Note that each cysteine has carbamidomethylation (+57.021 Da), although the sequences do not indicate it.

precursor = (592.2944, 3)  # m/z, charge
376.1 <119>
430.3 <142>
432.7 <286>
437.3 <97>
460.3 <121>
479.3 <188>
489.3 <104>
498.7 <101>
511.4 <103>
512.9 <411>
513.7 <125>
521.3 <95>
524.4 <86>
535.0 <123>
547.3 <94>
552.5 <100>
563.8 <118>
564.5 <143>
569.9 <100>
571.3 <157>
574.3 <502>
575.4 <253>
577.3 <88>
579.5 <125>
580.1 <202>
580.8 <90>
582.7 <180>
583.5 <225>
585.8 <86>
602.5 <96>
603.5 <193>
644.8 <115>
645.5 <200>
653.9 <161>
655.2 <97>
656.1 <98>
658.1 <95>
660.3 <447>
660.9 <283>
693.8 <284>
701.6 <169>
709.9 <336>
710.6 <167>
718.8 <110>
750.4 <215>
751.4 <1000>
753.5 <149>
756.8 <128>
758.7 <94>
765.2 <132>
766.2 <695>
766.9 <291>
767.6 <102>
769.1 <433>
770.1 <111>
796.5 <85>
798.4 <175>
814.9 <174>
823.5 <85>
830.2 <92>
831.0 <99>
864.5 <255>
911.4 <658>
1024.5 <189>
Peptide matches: {"DMHIDDALLYQAIEK": "99%"}
Monoisotopic mass: 1773.8607 Da | Error: +0.4 ppm | Share of listed intensity explained: 33% | Bond coverage: 8 of 14 | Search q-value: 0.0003 | Source protein: Nitroreductase family protein (NWMN_0773, A0A0H3KBN0) | Location: 19-33 | Order not fixed by the main ion series: D1-M2, H3-A7, Y10-Q11
Assigned peaks:
376.1 <119> "none"
430.3 <142> "none"
432.7 <286> "y7 2+"
437.3 <97> "none"
460.3 <121> "y4"
479.3 <188> "b4-H2O"
489.3 <104> "y8 2+"
498.7 <101> "none"
511.4 <103> "none"
512.9 <411> "b9 2+"
513.7 <125> "none"
521.3 <95> "none"
524.4 <86> "none"
535.0 <123> "none"
547.3 <94> "none"
552.5 <100> "none"
563.8 <118> "none"
564.5 <143> "none"
569.9 <100> "none"
571.3 <157> "y5-NH3"
574.3 <502> "none"
575.4 <253> "none"
577.3 <88> "none"
579.5 <125> "none"
580.1 <202> "none"
580.8 <90> "none"
582.7 <180> "none"
583.5 <225> "none"
585.8 <86> "none"
602.5 <96> "none"
603.5 <193> "none"
644.8 <115> "none"
645.5 <200> "none"
653.9 <161> "none"
655.2 <97> "none"
656.1 <98> "none"
658.1 <95> "none"
660.3 <447> "none"
660.9 <283> "none"
693.8 <284> "b12 2+"
701.6 <169> "none"
709.9 <336> "none"
710.6 <167> "none"
718.8 <110> "none"
750.4 <215> "b13 2+"
751.4 <1000> "y6"
753.5 <149> "none"
756.8 <128> "none"
758.7 <94> "none"
765.2 <132> "y13 2+"
766.2 <695> "none"
766.9 <291> "none"
767.6 <102> "none"
769.1 <433> "none"
770.1 <111> "none"
796.5 <85> "none"
798.4 <175> "none"
814.9 <174> "b14 2+"
823.5 <85> "none"
830.2 <92> "none"
831.0 <99> "none"
864.5 <255> "y7"
911.4 <658> "b8"
1024.5 <189> "b9"

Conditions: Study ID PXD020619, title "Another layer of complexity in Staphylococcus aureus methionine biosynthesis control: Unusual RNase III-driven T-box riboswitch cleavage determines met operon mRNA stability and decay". Organism: Staphylococcus aureus subsp. aureus str. Newman. The digestion used trypsin. MS2 fragmentation method: CID. Fragments were measured at unit resolution, so match them within 0.5 m/z.